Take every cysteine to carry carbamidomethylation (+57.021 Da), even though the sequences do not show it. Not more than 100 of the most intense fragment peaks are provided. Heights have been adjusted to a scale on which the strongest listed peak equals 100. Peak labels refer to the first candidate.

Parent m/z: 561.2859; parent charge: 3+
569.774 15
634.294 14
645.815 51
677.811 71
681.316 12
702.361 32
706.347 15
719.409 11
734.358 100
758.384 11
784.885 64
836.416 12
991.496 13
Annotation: 991.50 -> y_9, 569.77 -> y_10++ +M(+15.99), 634.29 -> y_11++ +E, 677.81 -> y_12++ +S, 734.36 -> y_13++ +L, 784.89 -> y_14++ +T, 645.82 -> y_12-CH4SO++
Likeliest peptide: LTLSEM(+15.99)TDKLDSANK
Estimated confidence: very likely
Molecular formula: C69H120N18O28S
Intensity explained: 78%
Cleavages seen: 6 of 14
Observed mass: 1680.836 Da
Residues the ladder does not order: T7-K15

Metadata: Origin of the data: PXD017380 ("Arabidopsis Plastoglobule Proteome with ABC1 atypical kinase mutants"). Sample source (organism): Arabidopsis thaliana. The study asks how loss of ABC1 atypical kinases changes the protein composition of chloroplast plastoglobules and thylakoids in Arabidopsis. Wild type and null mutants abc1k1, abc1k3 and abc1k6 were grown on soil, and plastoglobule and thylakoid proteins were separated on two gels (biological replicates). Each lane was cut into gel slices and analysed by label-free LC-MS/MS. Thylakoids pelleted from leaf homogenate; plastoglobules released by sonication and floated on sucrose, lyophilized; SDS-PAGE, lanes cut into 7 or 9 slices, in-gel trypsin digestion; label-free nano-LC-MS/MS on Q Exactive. Enzyme: trypsin. The spectra were recorded on Q Exactive.